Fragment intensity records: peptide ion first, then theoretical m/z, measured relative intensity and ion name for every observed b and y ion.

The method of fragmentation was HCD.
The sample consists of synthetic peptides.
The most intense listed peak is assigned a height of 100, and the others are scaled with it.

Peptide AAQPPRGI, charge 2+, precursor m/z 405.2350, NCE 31
143.081 13 b2
270.169 8 y5(2+)
271.140 3 b3
345.224 7 y3
442.277 20 y4
539.330 100 y5
667.389 6 y6

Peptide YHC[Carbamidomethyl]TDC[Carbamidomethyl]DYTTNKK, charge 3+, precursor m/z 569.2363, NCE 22
147.113 3 y1
275.208 1 y2
296.177 3 y5(2+)
301.130 46 b2
339.121 2 b5(2+)
377.708 26 y6(2+)
389.251 2 y3
419.136 2 b6(2+)
435.222 3 y7(2+)
461.160 5 b3
476.650 11 b7(2+)
490.298 11 y4
562.208 2 b4
572.751 3 y9(2+)
591.346 30 y5
608.705 4 b9(2+)
623.274 11 y10(2+)
677.235 12 b5
703.290 100 y11(2+)
754.409 10 y6
771.819 9 y12(2+)
837.265 1 b6
869.436 6 y7
952.292 21 b7
1029.467 1 y8
1115.356 3 b8

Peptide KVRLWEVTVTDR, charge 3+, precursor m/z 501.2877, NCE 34
175.119 53 y1
245.635 3 y4(2+)
290.146 6 y2
296.158 3 y5(2+)
342.221 8 b5(2+)
384.272 2 b3
391.194 62 y3
406.742 30 b6(2+)
456.277 20 b7(2+)
490.262 59 y4
497.356 3 b4
506.801 6 b8(2+)
591.310 100 y5
637.846 9 y10(2+)
683.435 8 b5
687.380 27 y11(2+)
690.378 24 y6
812.478 24 b6
819.421 6 y7
911.546 5 b7

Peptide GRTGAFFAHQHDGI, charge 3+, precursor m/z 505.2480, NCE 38
132.102 19 y1
189.123 12 y2
214.130 5 b2
222.122 1 b5(2+)
295.656 4 b6(2+)
304.150 2 y3
315.178 2 b3
353.667 11 y6(2+)
369.190 2 b7(2+)
372.199 7 b4
389.186 5 y7(2+)
404.709 1 b8(2+)
441.209 32 y4
443.236 65 b5
462.720 3 y8(2+)
473.238 12 b9(2+)
537.267 20 b10(2+)
569.268 6 y5
590.305 100 b6
605.797 5 b11(2+)
663.310 6 b12(2+)
691.821 5 b13(2+)
706.327 12 y6
737.373 28 b7
777.364 8 y7
808.410 31 b8
924.432 2 y8
945.469 11 b9
1073.528 9 b10

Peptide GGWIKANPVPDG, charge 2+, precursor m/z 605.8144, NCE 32
191.066 3 y2
288.119 100 y3
301.130 11 b3
364.198 1 b7(2+)
412.724 5 b8(2+)
414.214 5 b4
484.240 1 y5
542.309 2 b5
613.346 9 b6
727.389 48 b7
797.415 3 y8
824.441 2 b8
923.510 30 b9

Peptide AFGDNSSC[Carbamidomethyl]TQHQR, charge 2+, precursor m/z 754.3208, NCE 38
175.119 65 y1
219.113 38 b2
276.134 11 b3
303.178 63 y2
440.236 73 y3
568.295 40 y4
645.268 7 y11(2+)
669.343 48 y5
829.373 65 y6
916.405 100 y7
1003.437 79 y8
1117.480 55 y9
1232.507 11 y10
1289.529 62 y11